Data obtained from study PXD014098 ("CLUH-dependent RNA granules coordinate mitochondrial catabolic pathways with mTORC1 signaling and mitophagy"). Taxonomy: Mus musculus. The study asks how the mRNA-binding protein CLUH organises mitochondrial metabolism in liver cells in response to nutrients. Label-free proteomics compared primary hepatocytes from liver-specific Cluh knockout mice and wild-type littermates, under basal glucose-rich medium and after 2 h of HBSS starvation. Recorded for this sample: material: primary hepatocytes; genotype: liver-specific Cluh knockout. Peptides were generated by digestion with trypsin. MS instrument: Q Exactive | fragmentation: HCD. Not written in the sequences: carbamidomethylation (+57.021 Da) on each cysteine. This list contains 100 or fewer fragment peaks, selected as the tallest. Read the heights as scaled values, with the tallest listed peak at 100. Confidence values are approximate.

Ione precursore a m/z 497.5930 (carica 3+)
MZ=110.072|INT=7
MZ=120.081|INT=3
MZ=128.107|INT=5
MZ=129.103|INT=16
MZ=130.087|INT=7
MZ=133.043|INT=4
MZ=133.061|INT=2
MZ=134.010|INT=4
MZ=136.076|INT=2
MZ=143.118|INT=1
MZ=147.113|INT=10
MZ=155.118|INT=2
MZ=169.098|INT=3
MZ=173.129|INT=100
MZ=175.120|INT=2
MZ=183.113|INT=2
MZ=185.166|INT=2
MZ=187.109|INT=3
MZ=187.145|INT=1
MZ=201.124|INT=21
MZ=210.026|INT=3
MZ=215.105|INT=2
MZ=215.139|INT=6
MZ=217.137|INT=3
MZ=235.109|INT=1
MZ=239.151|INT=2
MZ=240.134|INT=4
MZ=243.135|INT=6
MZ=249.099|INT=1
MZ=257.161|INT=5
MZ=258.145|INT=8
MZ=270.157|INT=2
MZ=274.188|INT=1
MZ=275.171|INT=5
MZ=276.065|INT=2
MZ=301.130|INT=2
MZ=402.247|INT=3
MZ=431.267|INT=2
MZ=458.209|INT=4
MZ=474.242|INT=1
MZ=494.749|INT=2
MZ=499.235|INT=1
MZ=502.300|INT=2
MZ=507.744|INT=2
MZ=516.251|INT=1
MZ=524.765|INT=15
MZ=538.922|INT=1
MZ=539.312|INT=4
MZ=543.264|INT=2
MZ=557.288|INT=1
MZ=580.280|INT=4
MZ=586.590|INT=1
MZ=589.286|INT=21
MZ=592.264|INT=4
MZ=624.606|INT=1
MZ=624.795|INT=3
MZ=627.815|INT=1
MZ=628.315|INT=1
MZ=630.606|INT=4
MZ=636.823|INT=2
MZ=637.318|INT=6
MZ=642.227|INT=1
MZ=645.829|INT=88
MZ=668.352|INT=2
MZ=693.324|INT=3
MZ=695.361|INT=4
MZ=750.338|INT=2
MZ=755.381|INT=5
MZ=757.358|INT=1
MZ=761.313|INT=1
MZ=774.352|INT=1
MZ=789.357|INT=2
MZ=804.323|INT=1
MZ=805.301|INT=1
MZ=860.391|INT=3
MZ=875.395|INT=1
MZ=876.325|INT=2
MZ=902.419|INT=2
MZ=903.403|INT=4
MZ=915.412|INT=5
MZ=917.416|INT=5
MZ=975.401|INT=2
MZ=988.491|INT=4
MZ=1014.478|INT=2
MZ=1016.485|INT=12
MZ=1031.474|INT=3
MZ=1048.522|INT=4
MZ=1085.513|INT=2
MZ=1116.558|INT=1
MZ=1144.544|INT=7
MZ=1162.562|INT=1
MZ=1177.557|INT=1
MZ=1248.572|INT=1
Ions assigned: 147.113 y1, 275.171 y2, 502.300 y5, 474.242 y8^2, 1048.522 y9, 524.765 y9^2, 1177.557 y10, 589.286 y10^2, 645.829 y11^2, 695.361 y12^2, 201.124 b2, 129.103 y1-H2O, 130.087 y1-NH3, 257.161 y2-H2O, 258.145 y2-NH3, 516.251 y9-NH3^2, 580.280 y10-H2O^2, 636.823 y11-H2O^2, 637.318 y11-NH3^2, 183.113 b2-H2O, 173.129 a2, 215.139 internal-IE-CO, 243.135 internal-IE, 133.043 immonium C(cam)
Possible peptides:
#1 TVIETCREAGVQK	99%
Calculated monoisotopic mass: 1489.7559 Da
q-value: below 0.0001
Organism: Mus musculus
Precursor neutral mass: 1489.757 Da
Order not shown by the fragments: C6-E8, A9-V11
Apparently also in the isolation window: VDCTQHYAVCSEHQVR [z=4] - 175.120 y1, 215.105 b2, 274.188 y2, 402.247 y3, 668.352 y5, 755.381 y6, 915.412 y7, 975.401 b8, 1014.478 y8, 1085.513 y9